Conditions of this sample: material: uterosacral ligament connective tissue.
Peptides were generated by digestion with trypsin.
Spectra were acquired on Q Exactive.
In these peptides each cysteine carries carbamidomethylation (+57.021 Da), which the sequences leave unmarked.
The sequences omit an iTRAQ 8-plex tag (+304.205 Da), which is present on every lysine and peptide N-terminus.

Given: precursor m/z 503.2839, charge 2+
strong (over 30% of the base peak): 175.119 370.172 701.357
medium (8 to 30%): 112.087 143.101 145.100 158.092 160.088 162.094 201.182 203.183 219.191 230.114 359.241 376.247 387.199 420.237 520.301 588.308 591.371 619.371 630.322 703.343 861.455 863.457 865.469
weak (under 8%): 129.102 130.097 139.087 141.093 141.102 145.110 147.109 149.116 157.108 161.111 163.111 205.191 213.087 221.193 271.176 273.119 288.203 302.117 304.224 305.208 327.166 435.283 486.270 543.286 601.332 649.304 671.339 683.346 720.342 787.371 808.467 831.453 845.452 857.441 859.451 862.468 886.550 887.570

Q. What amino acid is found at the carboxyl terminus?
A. R, arginine.

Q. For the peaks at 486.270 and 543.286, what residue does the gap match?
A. The gap amounts to 57.016; the matching residue is glycine (G) at residue mass 57.021.

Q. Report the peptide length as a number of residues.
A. Residue count: 7.

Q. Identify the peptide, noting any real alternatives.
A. ASGVPDR
Match probability: 95%

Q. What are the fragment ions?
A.
175.119  y(1)
387.199  y(3)
486.270  y(4)
543.286  y(5)
630.322  y(6)
376.247  b(1)
520.301  b(3)
619.371  b(4)
831.453  b(6)
157.108  y(1)-H2O
158.092  y(1)-NH3
273.119  y(2)-NH3
370.172  y(3)-NH3
435.283  a(2)
112.087  immonium R-NH3

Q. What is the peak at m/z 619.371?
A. You are looking at b(4) at m/z 619.371, which corresponds to the first 4 residues (ASGV), charge 1+.

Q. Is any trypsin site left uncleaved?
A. Zero missed sites.